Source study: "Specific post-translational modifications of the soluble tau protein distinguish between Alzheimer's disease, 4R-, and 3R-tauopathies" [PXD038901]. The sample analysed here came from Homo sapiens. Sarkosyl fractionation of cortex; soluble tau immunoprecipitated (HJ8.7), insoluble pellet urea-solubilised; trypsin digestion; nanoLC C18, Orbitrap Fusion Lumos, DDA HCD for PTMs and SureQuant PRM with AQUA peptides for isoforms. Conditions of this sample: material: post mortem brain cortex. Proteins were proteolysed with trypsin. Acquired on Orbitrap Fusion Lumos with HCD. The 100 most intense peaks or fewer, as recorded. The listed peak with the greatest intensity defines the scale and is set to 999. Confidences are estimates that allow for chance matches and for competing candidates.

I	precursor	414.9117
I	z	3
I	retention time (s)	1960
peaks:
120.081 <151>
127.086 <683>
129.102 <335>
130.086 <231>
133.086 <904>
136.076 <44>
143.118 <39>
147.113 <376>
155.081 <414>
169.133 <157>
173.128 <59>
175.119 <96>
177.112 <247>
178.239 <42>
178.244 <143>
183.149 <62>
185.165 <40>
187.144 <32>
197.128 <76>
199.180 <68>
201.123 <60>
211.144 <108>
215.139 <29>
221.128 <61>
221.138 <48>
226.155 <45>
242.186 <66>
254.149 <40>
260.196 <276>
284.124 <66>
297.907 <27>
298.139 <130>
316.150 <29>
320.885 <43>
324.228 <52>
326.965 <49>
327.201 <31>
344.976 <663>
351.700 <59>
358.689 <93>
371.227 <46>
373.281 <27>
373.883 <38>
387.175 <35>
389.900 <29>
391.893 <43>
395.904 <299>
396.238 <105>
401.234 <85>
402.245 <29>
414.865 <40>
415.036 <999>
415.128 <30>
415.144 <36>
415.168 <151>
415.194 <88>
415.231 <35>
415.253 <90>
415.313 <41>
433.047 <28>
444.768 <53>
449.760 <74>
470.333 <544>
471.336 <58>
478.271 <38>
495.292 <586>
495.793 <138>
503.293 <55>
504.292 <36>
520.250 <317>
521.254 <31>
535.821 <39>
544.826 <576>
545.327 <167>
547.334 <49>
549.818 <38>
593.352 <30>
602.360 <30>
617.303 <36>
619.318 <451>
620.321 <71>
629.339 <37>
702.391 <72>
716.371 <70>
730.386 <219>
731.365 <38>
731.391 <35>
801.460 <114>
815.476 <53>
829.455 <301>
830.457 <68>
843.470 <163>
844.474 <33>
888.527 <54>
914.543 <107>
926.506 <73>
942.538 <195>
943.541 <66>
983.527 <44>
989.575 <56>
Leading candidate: GPVTFRDPLLK
Match probability: 99%
Other candidates: none
PTMs: none
Elemental formula: C58H95N15O15
Theoretical neutral mass: 1241.7132 Da
Mass error: +0.1 ppm
Observed mass: 1241.713 Da
What each peak is:
- 147.11: y(1) +K
- 260.20: y(2) +L
- 373.28: y(3) +L
- 187.14: y(3)++
- 470.33: y(4) +P
- 888.53: y(7) +FRD
- 444.77: y(7)++
- 989.58: y(8) +T
- 495.29: y(8)++
- 544.83: y(9)++ +V
- 593.35: y(10)++ +P
- 395.90: y(10)+++
- 155.08: b(2) +GP
- 254.15: b(3) +V
- 983.53: b(9)
- 129.10: y(1)-H2O
- 130.09: y(1)-NH3
- 242.19: y(2)-H2O
- 535.82: y(9)-H2O++
- 127.09: a(2)
- 226.16: a(3)
- 324.23: int PLL
- 504.29: int VTFR
- 520.25: int TFRD
- 716.37: int PVTFRD
- 120.08: imm. F
- 396.24: y(10)+++ M+1
- 471.34: y(4) M+1
- 495.79: y(8)++ M+1
- 521.25: int TFRD M+1
- 545.33: y(9)++ M+1